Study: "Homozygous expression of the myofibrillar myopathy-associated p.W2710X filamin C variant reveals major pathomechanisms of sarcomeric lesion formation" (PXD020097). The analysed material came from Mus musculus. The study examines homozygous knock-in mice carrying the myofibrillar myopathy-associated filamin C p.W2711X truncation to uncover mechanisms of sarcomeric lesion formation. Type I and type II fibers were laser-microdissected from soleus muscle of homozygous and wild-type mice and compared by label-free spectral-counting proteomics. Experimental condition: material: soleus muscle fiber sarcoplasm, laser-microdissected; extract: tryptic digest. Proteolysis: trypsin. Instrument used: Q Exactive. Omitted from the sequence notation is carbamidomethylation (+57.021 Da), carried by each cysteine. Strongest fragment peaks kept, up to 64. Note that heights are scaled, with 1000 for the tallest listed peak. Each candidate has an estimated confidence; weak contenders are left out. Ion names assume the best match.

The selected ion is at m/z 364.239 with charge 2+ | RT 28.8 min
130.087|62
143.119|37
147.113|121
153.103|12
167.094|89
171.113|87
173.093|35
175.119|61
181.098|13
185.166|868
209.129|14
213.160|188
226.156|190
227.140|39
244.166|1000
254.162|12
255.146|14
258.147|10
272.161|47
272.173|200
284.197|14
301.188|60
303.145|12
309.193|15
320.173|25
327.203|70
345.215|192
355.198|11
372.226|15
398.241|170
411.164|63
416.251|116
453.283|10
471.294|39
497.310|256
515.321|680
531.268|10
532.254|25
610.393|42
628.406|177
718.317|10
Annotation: y1 (147.113); y2 (244.166); y3 (345.215); y4 (416.251); y5 (515.321); y6 (628.406); b2 (213.160); y1-NH3 (130.087); y2-H2O (226.156); y2-NH3 (227.140); y3-H2O (327.203); y4-H2O (398.241); y5-H2O (497.310); y6-H2O (610.393); a2 (185.166); internal VA-CO (143.119); internal VA (171.113); internal AT (173.093); internal VAT (272.161); internal IVA (284.197)
Putative peptide: VIVATPK (0.99)
Modified residues: none
Elemental formula: C34H62N8O9
Matched intensity: 86%
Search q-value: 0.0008
From protein: Titin (Ttn, A2ASS6)
Location: 614-620
Protein's organism: Mus musculus
Observed mass: 726.463 Da